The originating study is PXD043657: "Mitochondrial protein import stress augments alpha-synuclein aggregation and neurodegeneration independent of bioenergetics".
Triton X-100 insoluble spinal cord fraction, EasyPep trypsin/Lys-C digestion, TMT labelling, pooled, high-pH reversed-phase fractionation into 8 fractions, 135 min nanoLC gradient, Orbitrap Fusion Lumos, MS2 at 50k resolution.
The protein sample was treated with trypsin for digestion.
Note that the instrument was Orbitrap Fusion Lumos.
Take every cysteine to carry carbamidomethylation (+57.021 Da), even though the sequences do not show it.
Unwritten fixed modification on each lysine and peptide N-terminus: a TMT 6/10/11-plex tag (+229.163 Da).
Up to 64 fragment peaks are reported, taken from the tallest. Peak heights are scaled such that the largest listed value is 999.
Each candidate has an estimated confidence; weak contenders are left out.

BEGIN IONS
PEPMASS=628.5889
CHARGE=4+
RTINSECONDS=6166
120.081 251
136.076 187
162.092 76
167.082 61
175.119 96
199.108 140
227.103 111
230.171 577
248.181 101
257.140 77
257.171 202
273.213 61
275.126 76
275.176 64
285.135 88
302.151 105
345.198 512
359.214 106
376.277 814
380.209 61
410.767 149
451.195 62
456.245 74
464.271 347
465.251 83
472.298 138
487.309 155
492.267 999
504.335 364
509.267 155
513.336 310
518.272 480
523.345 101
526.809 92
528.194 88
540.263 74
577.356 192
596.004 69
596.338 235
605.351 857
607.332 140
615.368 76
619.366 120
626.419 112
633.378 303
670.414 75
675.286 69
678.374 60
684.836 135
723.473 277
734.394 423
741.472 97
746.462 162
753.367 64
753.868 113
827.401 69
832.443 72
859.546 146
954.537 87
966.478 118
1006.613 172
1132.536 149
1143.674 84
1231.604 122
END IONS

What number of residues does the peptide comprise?
17 residues in total.

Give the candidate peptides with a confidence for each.
DFLPEGEDVHHFLLEQK [almost certain, 98%]

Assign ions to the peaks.
120.08 -> immonium F, 199.11 -> int PE-CO, 227.10 -> int PE, 230.17 -> whole tag, 257.14 -> int HF-CO, 275.13 -> int HH, 285.14 -> int HF, 345.20 -> b_1, 376.28 -> y_1, 464.27 -> a_2, 487.31 -> y_2-NH3, 492.27 -> b_2, 504.34 -> y_2, 528.19 -> int PEGED, 577.36 -> a_3, 605.35 -> b_3, 615.37 -> y_3-H2O, 633.38 -> y_3, 684.84 -> b_10^2, 746.46 -> y_4, 753.37 -> b_11^2, 753.87 -> b_11^2 isotope, 832.44 -> y_12-NH3^2, 859.55 -> y_5, 1006.61 -> y_6, 1132.54 -> b_8, 1143.67 -> y_7, 1231.60 -> b_9

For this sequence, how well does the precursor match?
The m/z calculates to 628.5876, so the error is +2.1 ppm.

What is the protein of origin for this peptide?
Eukaryotic translation initiation factor 4 gamma 3 (Eif4g3, Q80XI3), residues 1379 to 1395.

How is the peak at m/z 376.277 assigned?
That's y_1 at m/z 376.277, in other words the last residue (K), charge 1+.

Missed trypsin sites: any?
None.